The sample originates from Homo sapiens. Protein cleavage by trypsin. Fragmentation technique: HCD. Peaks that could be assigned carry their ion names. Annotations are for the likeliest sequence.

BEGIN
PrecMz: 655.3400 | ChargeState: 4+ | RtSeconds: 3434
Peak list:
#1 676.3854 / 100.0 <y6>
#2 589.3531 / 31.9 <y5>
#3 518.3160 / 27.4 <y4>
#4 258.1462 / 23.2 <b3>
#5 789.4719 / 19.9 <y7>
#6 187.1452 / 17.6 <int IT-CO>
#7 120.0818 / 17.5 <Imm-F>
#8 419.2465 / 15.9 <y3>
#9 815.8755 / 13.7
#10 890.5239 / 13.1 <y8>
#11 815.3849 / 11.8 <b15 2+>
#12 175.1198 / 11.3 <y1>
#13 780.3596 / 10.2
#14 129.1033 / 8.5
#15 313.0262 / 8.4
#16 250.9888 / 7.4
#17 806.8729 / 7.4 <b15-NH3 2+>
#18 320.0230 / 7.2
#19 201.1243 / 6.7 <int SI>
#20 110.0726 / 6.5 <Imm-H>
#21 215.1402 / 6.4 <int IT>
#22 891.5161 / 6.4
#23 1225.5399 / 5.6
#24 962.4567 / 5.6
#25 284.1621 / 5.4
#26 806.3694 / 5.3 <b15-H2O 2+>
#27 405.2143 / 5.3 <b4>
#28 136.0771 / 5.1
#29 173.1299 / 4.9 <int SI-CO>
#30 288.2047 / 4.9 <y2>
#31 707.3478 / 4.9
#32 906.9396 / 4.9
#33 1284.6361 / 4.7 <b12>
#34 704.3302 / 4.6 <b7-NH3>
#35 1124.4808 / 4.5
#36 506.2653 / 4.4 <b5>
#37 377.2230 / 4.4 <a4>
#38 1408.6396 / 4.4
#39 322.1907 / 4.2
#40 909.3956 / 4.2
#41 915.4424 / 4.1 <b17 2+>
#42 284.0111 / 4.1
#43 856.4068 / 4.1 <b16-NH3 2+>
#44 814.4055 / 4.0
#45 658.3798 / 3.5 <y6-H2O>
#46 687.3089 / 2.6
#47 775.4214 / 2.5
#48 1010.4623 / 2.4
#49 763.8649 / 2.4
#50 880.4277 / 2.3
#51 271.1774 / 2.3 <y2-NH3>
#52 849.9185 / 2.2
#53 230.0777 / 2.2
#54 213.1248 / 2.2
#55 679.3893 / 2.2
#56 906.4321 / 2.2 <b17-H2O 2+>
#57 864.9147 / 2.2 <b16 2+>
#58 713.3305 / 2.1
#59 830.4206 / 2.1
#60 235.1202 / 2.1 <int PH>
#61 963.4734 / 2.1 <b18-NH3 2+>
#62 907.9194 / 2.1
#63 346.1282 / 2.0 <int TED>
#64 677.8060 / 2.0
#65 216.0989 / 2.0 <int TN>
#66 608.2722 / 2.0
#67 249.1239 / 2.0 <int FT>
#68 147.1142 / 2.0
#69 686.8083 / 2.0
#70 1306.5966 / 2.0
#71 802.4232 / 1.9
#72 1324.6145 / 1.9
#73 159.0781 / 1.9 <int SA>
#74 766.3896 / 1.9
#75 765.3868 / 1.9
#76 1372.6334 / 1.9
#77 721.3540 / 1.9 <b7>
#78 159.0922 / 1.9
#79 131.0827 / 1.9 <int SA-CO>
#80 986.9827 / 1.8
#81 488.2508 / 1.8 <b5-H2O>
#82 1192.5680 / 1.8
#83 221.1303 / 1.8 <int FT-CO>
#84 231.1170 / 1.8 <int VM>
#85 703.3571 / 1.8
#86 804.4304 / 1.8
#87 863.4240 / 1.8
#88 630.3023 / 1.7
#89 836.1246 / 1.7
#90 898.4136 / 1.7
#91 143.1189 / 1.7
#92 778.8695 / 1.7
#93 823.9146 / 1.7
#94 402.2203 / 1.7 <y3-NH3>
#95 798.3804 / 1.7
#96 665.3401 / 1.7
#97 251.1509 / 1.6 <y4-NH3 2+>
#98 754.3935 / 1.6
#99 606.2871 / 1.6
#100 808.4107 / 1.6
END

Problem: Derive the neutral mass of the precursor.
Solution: In daltons, 2617.331, from (m/z − 1.00728) × 4.

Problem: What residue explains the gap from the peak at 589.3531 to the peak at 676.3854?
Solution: The step is 87.0323; serine (S) has residue mass 87.0320 and matches it.

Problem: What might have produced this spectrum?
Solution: SGLFTNTEPHSITEDVTISAVMLR
P(correct): 0.99

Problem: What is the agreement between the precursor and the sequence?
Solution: m/z (calc) = 655.3337; error = +9.6 ppm.

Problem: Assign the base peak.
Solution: m/z 676.3854: y6, the last 6 residues (SAVMLR), charge 1+.